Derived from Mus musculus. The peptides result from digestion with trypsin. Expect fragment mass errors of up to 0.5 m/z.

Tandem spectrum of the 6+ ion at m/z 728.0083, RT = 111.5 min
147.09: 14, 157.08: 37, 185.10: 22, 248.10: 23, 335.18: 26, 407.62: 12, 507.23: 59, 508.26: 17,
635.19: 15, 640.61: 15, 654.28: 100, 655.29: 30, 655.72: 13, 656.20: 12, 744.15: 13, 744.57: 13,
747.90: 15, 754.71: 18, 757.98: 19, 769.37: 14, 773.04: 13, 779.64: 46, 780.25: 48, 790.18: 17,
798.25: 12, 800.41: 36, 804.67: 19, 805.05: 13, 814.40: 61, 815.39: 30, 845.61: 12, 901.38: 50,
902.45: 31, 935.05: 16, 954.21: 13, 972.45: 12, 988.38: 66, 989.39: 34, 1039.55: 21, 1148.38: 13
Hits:
* SPQYSQVIHRLPMPYLKDELHHSGWNTC[Carbamidomethyl]SSC[Carbamidomethyl]FGDSTK, 90%
Mods: carbamidomethylation on C28 and carbamidomethylation on C31
Elemental formula: C190H284N54O59S3
Theoretical neutral mass: 4362.0045 Da
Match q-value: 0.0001
Precursor neutral mass: 4362.006 Da
Residues the ladder does not order: S1-P2, Q3-M13, P14-T27, G33-D34
Matched peaks:
147.09  y1
157.08  a2
185.10  b2
248.10  y2
335.18  y3
407.62  y7++
507.23  y5
508.26  y5 M+1
654.28  y6
655.29  y6 M+1
769.37  b13++
814.40  y7
815.39  y7 M+1
901.38  y8
902.45  y8 M+1
988.38  y9
989.39  y9 M+1
1148.38  y10